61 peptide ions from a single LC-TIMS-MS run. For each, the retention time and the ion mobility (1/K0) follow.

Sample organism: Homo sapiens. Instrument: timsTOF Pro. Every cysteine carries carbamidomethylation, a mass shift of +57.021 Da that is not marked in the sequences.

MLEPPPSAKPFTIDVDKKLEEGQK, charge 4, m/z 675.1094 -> 1/K0 0.876, RT 25.2 min
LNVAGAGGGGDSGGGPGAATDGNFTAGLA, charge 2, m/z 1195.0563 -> 1/K0 1.212, RT 30.6 min
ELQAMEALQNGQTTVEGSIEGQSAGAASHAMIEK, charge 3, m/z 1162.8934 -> 1/K0 1.187, RT 32.1 min
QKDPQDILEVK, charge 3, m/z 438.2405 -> 1/K0 0.792, RT 18.4 min
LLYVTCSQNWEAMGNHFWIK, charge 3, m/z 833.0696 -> 1/K0 1.020, RT 37.2 min
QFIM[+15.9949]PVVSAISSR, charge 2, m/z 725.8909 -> 1/K0 0.983, RT 29.1 min
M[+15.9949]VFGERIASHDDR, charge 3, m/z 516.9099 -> 1/K0 0.748, RT 17.2 min
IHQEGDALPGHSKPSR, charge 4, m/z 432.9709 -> 1/K0 0.734, RT 6.8 min
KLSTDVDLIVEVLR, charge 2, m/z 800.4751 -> 1/K0 1.039, RT 40.1 min
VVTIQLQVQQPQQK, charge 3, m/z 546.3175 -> 1/K0 0.807, RT 24.1 min
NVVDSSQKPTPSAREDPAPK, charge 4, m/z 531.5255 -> 1/K0 0.842, RT 9.5 min
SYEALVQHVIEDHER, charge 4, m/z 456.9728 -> 1/K0 0.748, RT 28.7 min
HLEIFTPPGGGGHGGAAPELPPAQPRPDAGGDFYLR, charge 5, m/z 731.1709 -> 1/K0 0.984, RT 29.1 min
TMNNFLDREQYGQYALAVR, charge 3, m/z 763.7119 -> 1/K0 0.919, RT 29.4 min
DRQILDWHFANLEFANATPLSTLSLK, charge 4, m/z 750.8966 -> 1/K0 0.982, RT 42.5 min
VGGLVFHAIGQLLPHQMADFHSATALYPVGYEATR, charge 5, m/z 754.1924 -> 1/K0 0.974, RT 41.5 min
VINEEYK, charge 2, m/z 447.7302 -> 1/K0 0.779, RT 9.5 min
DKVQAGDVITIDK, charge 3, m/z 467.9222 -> 1/K0 0.780, RT 18.0 min
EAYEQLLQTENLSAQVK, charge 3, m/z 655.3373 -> 1/K0 0.892, RT 29.8 min
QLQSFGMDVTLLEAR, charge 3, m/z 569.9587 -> 1/K0 0.854, RT 37.2 min
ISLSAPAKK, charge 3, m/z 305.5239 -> 1/K0 0.656, RT 10.9 min
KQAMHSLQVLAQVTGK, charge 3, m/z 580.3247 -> 1/K0 0.848, RT 21.4 min
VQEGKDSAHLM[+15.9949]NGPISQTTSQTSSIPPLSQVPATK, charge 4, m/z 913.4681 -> 1/K0 0.942, RT 22.8 min
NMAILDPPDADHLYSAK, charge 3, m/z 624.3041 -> 1/K0 0.885, RT 27.6 min
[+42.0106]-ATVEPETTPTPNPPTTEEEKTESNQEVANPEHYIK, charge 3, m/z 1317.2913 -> 1/K0 1.129, RT 24.2 min
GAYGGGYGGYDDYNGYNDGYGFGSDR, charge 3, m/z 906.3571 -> 1/K0 0.939, RT 26.6 min
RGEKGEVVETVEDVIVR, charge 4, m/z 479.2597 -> 1/K0 0.800, RT 26.6 min
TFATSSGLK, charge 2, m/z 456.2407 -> 1/K0 0.767, RT 13.3 min
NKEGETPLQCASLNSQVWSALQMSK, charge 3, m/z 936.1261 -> 1/K0 0.982, RT 34.3 min
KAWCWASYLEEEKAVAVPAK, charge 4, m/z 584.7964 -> 1/K0 0.861, RT 30.5 min
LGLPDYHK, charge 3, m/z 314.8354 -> 1/K0 0.681, RT 16.5 min
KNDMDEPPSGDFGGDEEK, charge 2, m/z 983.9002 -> 1/K0 1.077, RT 14.5 min
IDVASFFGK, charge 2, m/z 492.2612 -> 1/K0 0.816, RT 35.2 min
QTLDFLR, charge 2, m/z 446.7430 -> 1/K0 0.796, RT 26.4 min
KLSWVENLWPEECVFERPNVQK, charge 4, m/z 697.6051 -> 1/K0 0.904, RT 35.2 min
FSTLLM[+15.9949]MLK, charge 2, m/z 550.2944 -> 1/K0 0.859, RT 36.7 min
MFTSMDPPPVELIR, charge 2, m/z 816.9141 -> 1/K0 1.027, RT 35.2 min
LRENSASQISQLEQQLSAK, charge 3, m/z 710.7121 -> 1/K0 0.883, RT 26.8 min
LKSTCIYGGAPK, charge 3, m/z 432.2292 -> 1/K0 0.736, RT 12.0 min
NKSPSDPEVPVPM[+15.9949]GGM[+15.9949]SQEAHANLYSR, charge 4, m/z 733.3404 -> 1/K0 0.938, RT 17.2 min
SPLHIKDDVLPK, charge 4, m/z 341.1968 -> 1/K0 0.705, RT 17.9 min
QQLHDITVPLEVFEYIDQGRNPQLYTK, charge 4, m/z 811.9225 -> 1/K0 0.974, RT 41.7 min
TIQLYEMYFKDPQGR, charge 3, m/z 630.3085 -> 1/K0 0.841, RT 30.7 min
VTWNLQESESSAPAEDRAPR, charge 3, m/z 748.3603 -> 1/K0 0.924, RT 20.4 min
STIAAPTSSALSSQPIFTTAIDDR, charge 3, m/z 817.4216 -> 1/K0 0.935, RT 33.9 min
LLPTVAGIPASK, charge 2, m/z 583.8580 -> 1/K0 0.892, RT 25.9 min
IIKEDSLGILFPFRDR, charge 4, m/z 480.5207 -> 1/K0 0.809, RT 34.0 min
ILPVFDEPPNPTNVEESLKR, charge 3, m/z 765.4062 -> 1/K0 0.924, RT 32.9 min
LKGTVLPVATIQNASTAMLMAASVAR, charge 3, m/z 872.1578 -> 1/K0 1.094, RT 42.6 min
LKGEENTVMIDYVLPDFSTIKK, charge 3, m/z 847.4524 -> 1/K0 1.036, RT 34.8 min
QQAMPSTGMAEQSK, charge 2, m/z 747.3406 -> 1/K0 0.966, RT 12.7 min
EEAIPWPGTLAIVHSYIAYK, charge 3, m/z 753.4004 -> 1/K0 1.054, RT 41.9 min
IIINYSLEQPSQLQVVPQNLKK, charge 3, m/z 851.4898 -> 1/K0 0.984, RT 31.3 min
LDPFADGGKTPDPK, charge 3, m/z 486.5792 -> 1/K0 0.821, RT 17.4 min
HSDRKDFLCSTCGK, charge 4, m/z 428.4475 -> 1/K0 0.754, RT 9.0 min
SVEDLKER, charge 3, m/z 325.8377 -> 1/K0 0.690, RT 8.1 min
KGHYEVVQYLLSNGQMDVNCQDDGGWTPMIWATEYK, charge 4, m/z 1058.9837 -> 1/K0 0.968, RT 41.9 min
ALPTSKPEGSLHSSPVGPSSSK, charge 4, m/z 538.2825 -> 1/K0 0.834, RT 12.8 min
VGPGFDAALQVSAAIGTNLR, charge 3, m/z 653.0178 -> 1/K0 0.911, RT 40.6 min
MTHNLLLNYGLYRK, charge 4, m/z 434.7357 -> 1/K0 0.761, RT 24.1 min
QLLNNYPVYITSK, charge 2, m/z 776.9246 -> 1/K0 1.016, RT 28.4 min